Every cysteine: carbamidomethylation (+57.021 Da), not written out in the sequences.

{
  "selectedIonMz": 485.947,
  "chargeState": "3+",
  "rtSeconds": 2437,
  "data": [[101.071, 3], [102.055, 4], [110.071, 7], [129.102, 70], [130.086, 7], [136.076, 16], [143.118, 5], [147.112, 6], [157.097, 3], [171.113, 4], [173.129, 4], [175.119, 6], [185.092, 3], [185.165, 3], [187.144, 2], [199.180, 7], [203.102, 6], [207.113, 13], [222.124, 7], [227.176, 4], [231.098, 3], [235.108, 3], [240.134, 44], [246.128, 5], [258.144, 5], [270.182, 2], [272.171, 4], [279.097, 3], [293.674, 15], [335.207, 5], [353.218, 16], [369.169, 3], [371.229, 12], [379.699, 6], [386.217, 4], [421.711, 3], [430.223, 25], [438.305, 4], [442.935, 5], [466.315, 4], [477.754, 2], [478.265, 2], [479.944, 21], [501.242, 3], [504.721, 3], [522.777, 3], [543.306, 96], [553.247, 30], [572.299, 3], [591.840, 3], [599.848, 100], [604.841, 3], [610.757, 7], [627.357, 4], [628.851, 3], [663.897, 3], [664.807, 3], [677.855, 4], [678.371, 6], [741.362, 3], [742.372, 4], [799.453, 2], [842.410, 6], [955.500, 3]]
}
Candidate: EKIILTGDRPTGR
Confidence: high, 99%
Formula: C62H110N20O20 | Share of listed intensity explained: 59% | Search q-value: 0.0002
Peak labels: y1 at 175.119, y5²⁺ at 293.674, y7²⁺ at 379.699, y8²⁺ at 430.223, y10²⁺ at 543.306, y11²⁺ at 599.848, y12²⁺ at 663.897, y12³⁺ at 442.935, b2 at 258.144, b3 at 371.229, y4-NH3²⁺ at 207.113, y7-NH3 at 741.362, y8-NH3 at 842.410, y8-NH3²⁺ at 421.711, y9-NH3 at 955.500, b2-H2O at 240.134, b3-H2O at 353.218, a1 at 102.055, p-H2O³⁺ at 479.944, internal II-CO at 199.180, internal II at 227.176

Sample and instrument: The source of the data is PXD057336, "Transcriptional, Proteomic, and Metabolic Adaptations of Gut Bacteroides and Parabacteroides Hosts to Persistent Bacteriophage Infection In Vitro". Digestion was done with trypsin. Instrument: Orbitrap Exploris 480, HCD.